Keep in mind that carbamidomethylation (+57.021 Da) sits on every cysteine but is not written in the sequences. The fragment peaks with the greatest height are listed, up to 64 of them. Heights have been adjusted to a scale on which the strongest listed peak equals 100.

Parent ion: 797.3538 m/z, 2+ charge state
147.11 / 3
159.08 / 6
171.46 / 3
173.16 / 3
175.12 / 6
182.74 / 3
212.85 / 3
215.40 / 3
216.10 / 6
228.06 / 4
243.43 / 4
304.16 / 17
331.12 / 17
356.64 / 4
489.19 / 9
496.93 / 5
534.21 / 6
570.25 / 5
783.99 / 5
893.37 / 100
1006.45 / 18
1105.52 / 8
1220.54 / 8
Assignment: SASQDVIPFDDDER (confidence 99%)
Calculated mass: 1592.6954 Da | Intensity explained: 84% | Stretches of unproven order: S1-A2, S3-Q4, P8-D10
Peak annotations:
893.37	y7
1006.45	y8
304.16	y2
331.12	int. SQD
489.19	b5
1105.52	y9
1220.54	y10
159.08	b2
175.12	y1
216.10	int. SQ
534.21	y4
570.25	b6-H2O

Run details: Sample conditions: organism: Bdellovibrio bacteriovorus; material: cells; extract: whole cell extract; method: Q Exactive, HCD, 120 min gradient. Proteolysis was carried out with trypsin. Fragmentation | HCD.